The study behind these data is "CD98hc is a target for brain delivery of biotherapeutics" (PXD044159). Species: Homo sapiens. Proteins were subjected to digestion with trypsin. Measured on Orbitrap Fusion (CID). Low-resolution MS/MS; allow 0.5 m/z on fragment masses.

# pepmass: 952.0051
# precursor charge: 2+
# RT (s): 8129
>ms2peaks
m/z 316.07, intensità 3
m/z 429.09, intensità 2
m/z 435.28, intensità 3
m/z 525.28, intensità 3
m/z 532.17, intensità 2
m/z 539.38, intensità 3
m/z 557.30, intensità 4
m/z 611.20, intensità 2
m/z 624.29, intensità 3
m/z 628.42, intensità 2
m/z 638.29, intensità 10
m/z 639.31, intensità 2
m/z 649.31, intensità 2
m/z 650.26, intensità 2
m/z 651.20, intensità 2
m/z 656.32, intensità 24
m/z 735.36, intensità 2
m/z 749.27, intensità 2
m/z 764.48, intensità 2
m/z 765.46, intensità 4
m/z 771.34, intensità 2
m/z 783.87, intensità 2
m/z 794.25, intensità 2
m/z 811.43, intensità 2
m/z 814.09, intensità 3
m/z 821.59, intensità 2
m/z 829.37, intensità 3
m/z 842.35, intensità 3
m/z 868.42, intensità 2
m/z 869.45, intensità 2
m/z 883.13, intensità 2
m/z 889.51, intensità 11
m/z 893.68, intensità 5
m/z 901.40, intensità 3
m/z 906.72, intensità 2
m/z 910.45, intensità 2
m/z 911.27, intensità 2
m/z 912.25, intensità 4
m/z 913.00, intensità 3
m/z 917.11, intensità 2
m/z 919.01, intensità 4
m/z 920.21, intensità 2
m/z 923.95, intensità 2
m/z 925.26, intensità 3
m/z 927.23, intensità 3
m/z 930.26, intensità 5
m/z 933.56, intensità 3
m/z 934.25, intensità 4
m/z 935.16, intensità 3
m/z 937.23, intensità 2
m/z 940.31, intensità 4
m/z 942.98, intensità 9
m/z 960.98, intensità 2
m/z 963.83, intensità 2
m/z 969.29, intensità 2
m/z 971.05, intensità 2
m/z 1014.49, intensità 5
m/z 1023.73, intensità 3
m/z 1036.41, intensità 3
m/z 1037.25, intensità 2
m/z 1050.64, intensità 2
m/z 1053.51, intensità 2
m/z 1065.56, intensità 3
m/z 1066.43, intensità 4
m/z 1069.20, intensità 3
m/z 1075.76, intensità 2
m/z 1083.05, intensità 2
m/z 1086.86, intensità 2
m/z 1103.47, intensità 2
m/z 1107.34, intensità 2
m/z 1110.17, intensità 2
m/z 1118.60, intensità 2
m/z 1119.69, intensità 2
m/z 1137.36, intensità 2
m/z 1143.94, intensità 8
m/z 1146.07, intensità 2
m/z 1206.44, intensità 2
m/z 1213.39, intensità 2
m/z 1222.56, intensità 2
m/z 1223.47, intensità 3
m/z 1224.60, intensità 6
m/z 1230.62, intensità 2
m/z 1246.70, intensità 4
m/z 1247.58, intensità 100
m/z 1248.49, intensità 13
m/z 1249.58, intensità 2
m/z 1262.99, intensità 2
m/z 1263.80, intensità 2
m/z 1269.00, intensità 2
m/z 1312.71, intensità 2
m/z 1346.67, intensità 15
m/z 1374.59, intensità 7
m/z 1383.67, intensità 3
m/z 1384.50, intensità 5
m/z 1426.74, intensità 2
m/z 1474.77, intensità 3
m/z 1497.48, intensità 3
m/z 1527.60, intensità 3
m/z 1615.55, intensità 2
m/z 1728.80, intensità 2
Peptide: SLDIQVPNFPADETK[TMT6plex]
Confidence in the match: confident, 99%
Modifications: a TMT 6/10/11-plex tag on K15
Monoisotopic mass: 1901.9937 Da
Precursor error: +1.0 ppm
Matched intensity: 49%
Precursor neutral mass: 1901.996 Da
Ions assigned: {"y6": 889.51, "y9 +PNF": 1247.58, "y9^2": 624.29, "y10 +V": 1346.67, "y11 +Q": 1474.77, "b3 +SLD": 316.07, "b4 +I": 429.09, "b5 +Q": 557.30, "b6 +V": 656.32, "b9 +PNF": 1014.49, "b14": 1527.60, "b5-H2O": 539.38, "b6-H2O": 638.29, "b7-H2O": 735.36, "a6": 628.42, "precursor-H2O^2": 942.98, "y9 M+1": 1248.49}